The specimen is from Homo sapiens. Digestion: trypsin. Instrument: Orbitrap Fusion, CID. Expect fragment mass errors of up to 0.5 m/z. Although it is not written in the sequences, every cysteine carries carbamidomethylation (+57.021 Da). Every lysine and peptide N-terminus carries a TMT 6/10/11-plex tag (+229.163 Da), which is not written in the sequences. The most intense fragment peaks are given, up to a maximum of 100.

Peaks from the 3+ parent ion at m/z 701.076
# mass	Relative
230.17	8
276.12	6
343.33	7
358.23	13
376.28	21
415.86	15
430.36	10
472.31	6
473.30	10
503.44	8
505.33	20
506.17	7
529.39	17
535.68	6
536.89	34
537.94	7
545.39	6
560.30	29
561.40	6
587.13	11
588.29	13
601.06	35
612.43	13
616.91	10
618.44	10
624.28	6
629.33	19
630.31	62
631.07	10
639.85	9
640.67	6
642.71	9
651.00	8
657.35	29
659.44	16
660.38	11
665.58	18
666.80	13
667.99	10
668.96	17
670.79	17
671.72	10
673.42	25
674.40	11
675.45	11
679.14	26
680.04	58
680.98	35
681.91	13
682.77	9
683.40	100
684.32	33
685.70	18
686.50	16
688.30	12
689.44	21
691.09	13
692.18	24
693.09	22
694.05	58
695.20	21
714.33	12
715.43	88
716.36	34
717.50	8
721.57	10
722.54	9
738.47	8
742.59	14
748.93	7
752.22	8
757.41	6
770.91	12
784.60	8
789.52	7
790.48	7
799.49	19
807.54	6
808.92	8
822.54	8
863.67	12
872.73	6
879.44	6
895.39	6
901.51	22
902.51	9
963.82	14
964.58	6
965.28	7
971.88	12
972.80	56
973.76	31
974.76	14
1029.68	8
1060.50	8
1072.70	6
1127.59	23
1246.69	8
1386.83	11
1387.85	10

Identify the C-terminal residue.
The residue is lysine (K).

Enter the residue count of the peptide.
12 residues.

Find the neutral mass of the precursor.
Computed: 2100.206 Da. Method: (m/z − 1.00728) × 3.

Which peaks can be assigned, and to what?
ion	m/z
y1	376.28
y2	505.33
y3	618.44
y4	715.43
y6	901.51
y7	1029.68
y11²⁺	879.44
b3²⁺	415.86
b4²⁺	472.31
b5	1072.70
b5²⁺	536.89
b6²⁺	601.06
b7²⁺	629.33
b8	1386.83
b8²⁺	694.05
b9²⁺	742.59
b11²⁺	863.67
b2-H2O	683.40
a2	673.42
y1-H2O or y4²⁺	358.23
y2 M+1	506.17
b2-H2O M+1	684.32
y4 M+1	716.36
y6 M+1	902.51
b8 M+1	1387.85

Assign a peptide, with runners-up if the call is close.
NKELEQGEPLEK (prob. 99%)

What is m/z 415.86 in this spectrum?
Identity of m/z 415.86: b3²⁺ - the first 3 residues (NKE), charge 2+.